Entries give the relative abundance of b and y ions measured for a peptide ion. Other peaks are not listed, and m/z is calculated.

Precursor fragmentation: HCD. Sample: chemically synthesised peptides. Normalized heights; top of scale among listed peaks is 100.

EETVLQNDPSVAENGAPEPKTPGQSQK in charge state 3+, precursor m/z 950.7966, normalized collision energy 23
• 961.48, 100% "y19++"
• 1076.02, 74% "y21++"
• 1196.59, 69% "y23++"
• 1140.05, 54% "y22++"
• 1019.00, 37% "y20++"
• 459.21, 27% "b4"
• 360.14, 21% "b3"
• 572.29, 18% "b5"
• 819.91, 17% "y16++"
• 598.82, 14% "y11++"
• 929.42, 12% "b8"
• 700.35, 10% "b6"
• 644.34, 9% "y6"
• 259.09, 7% "b2"
• 970.53, 7% "y9"
• 1246.12, 7% "y24++"
• 485.77, 6% "y9++"
• 784.39, 4% "y15++"
• 719.87, 4% "y14++"
• 912.96, 4% "y18++"
• 1296.65, 4% "y25++"
• 869.44, 3% "y17++"
• 814.39, 3% "b7"
• 745.38, 3% "y7"
• 362.20, 2% "y3"
• 662.85, 2% "y13++"
• 1324.69, 1% "y13"
• 634.34, 1% "y12++"
• 275.17, 1% "y2"
• 147.11, 1% "y1"

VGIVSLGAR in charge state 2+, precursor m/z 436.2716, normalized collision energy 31
• 503.29, 100% "y5"
• 602.36, 83% "y6"
• 772.47, 56% "y8"
• 416.26, 31% "y4"
• 270.18, 30% "b3"
• 303.18, 19% "y3"
• 175.12, 14% "y1"
• 715.45, 13% "y7"
• 157.10, 12% "b2"
• 246.16, 1% "y2"
• 369.25, 1% "b4"
• 456.28, 1% "b5"

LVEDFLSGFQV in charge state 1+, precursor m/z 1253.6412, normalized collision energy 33
• 457.23, 100% "b4"
• 213.16, 83% "b2"
• 604.30, 77% "b5"
• 246.14, 33% "y2"
• 342.20, 24% "b3"
• 717.38, 20% "b6"
• 393.21, 17% "y3"
• 804.41, 15% "b7"
• 861.44, 12% "b8"

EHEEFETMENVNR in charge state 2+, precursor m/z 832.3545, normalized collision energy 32
• 267.11, 100% "b2"
• 396.15, 48% "b3"
• 1397.60, 42% "y11"
• 863.40, 36% "y7"
• 1139.52, 35% "y9"
• 992.45, 30% "y8"
• 1268.56, 30% "y10"
• 502.27, 20% "y4"
• 762.36, 15% "y6"
• 525.19, 15% "b4"
• 631.32, 13% "y5"
• 175.12, 12% "y1"
• 767.83, 12% "y12++"
• 289.16, 9% "y2"
• 672.26, 7% "b5"
• 388.23, 5% "y3"
• 801.30, 4% "b6"
• 902.35, 2% "b7"
• 1162.44, 1% "b9"
• 1033.39, 1% "b8"
• 1375.55, 1% "b11"
• 517.20, 1% "b8++"

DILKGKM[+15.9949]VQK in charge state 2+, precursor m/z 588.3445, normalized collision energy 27
• 706.39, 100% "y6"
• 474.29, 90% "y8++"
• 229.12, 59% "b2"
• 834.49, 54% "y7"
• 530.83, 47% "y9++"
• 417.75, 26% "y7++"
• 947.57, 23% "y8"
• 901.52, 22% "b8"
• 1029.58, 21% "b9"
• 515.29, 18% "b9++"
• 275.17, 15% "y2"
• 342.20, 13% "b3"
• 521.28, 13% "y4"
• 374.24, 10% "y3"

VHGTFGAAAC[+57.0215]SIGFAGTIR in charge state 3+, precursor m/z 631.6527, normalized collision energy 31
• 721.40, 100% "y7"
• 741.37, 40% "b8"
• 517.31, 22% "y5"
• 812.40, 20% "b9"
• 664.38, 20% "y6"
• 921.52, 19% "y9"
• 670.33, 19% "b7"
• 446.27, 19% "y4"
• 371.19, 15% "b8++"
• 834.48, 15% "y8"
• 406.71, 13% "b9++"
• 175.12, 7% "y1"
• 1081.55, 6% "y10"
• 1059.47, 6% "b11"
• 237.13, 4% "b2"
• 972.44, 4% "b10"
• 335.67, 3% "b7++"
• 599.29, 3% "b6"
• 542.27, 2% "b5"
• 389.25, 2% "y3"
• 486.72, 2% "b10++"
• 288.20, 2% "y2"
• 1229.57, 2% "b13"
• 395.20, 1% "b4"
• 1152.58, 1% "y11"
• 294.16, 1% "b3"
• 541.28, 1% "y10++"
• 530.24, 1% "b11++"
• 332.69, 1% "y6++"

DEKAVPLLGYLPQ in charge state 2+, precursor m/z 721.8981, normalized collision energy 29
• 244.13, 100% "y2"
• 1199.67, 18% "b11"
• 543.28, 14% "b5"
• 900.52, 8% "y8"
• 357.21, 7% "y3"
• 1086.58, 6% "b10"
• 147.08, 5% "y1"
• 444.21, 5% "b4"
• 923.52, 5% "b9"
• 866.50, 4% "b8"
• 462.26, 2% "b9++"
• 753.41, 2% "b7"
• 543.80, 1% "b10++"
• 373.17, 1% "b3"
• 690.38, 1% "y6"
• 577.30, 1% "y5"
• 433.75, 1% "b8++"
• 640.33, 1% "b6"
• 600.34, 1% "b11++"
• 245.08, 1% "b2"
• 648.86, 1% "b12++"
• 999.59, 1% "y9"
• 520.28, 1% "y4"
• 377.21, 1% "b7++"

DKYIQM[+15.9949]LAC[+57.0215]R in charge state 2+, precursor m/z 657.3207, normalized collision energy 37
• 407.19, 100% "b3"
• 244.13, 89% "b2"
• 794.36, 56% "y6"
• 519.27, 40% "y4"
• 907.45, 40% "y7"
• 406.19, 39% "y3"
• 175.12, 35% "y1"
• 666.31, 29% "y5"
• 1070.51, 26% "y8"
• 520.28, 25% "b4"
• 335.15, 21% "y2"
• 795.37, 16% "b6"
• 908.45, 13% "b7"
• 599.81, 4% "y9++"
• 979.49, 2% "b8"
• 397.69, 2% "y6++"
• 454.23, 2% "y7++"
• 398.19, 1% "b6++"

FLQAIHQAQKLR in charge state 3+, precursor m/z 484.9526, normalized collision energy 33
• 440.76, 100% "y7++"
• 596.85, 67% "y10++"
• 532.82, 62% "y9++"
• 743.45, 50% "y6"
• 497.30, 47% "y8++"
• 653.39, 46% "y11++"
• 615.39, 44% "y5"
• 175.12, 36% "y1"
• 880.51, 35% "y7"
• 261.16, 25% "b2"
• 544.36, 14% "y4"
• 416.30, 10% "y3"
• 288.20, 10% "y2"
• 389.22, 9% "b3"
• 993.60, 7% "y8"
• 372.23, 5% "y6++"
• 1064.63, 4% "y9"
• 460.26, 4% "b4"
• 710.40, 1% "b6"
• 308.20, 1% "y5++"

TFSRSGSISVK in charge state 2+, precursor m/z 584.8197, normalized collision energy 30
• 147.11, 100% "y1"
• 923.46, 98% "b9"
• 1022.53, 67% "b10"
• 836.43, 48% "b8"
• 246.18, 37% "y2"
• 333.21, 30% "y3"
• 723.34, 22% "b7"
• 462.23, 18% "b9++"
• 920.52, 15% "y9"
• 249.12, 14% "b2"
• 677.38, 8% "y7"
• 534.30, 8% "y10++"
• 492.26, 3% "b4"
• 511.77, 3% "b10++"
• 418.72, 3% "b8++"
• 590.35, 2% "y6"
• 636.31, 2% "b6"
• 579.29, 2% "b5"

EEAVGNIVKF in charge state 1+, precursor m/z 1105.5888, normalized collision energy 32
• 713.35, 100% "b7"
• 330.13, 88% "b3"
• 600.26, 85% "b6"
• 294.18, 56% "y2"
• 429.20, 45% "b4"
• 677.40, 44% "y6"
• 393.25, 30% "y3"
• 812.41, 27% "b8"
• 847.50, 21% "y8"
• 620.38, 20% "y5"
• 776.47, 20% "y7"
• 486.22, 19% "b5"
• 259.09, 19% "b2"
• 506.33, 12% "y4"

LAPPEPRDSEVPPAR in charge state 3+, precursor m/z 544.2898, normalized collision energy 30
• 675.34, 100% "y12++"
• 723.87, 73% "y13++"
• 562.30, 30% "y10++"
• 440.26, 10% "y4"
• 185.13, 8% "b2"
• 626.82, 6% "y11++"
• 759.39, 4% "y14++"
• 220.63, 4% "y4++"
• 175.12, 3% "y1"
• 755.40, 3% "y7"
• 539.33, 3% "y5"
• 343.21, 1% "y3"